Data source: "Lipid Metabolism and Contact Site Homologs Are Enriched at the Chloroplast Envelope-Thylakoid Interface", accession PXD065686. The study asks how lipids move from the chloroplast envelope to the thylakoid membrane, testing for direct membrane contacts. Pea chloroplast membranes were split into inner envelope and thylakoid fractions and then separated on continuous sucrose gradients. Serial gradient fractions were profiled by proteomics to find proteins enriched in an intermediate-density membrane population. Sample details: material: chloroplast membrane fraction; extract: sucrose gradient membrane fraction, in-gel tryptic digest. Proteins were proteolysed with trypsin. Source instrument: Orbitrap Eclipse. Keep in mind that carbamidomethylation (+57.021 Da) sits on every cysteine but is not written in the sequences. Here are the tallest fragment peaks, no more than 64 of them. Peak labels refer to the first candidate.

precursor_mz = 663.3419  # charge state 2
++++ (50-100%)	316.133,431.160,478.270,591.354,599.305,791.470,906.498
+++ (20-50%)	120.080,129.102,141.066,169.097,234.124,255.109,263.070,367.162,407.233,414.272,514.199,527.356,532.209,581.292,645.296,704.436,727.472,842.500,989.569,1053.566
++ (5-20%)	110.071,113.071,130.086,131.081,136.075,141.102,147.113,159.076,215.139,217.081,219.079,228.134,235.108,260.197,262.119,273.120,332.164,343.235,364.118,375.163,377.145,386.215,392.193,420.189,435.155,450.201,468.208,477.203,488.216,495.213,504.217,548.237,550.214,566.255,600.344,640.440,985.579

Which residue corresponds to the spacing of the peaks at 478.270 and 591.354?
With a residue mass of 113.084, leucine or isoleucine (L/I) matches the gap of 113.084.

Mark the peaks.
imm. F (120.080) | y1-H2O (129.102) | y1-NH3 (130.086) | a2 (131.081) | b2-H2O (141.066) | y1 (147.113) | b2 (159.076) | b3-H2O (255.109) | y2 (260.197) | b3 (273.120) | internal-IAM(+15.99) (332.164) | y3-CH4SO (343.235) | internal-NFD (377.145) | a4 (392.193) | y3 (407.233) | y4-CH4SO (414.272) | b4 (420.189) | y4 (478.270) | y5-CH4SO (527.356) | y5 (591.354) | y6-CH4SO (640.440) | y6 (704.436) | y7-CH4SO (727.472) | y7 (791.470) | y8-CH4SO (842.500) | y8 (906.498) | y9-CH4SO (989.569) | y9 (1053.566)

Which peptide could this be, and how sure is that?
GTNFDSIIAM(+15.99)LK
Reliability: 99%
Next best: none found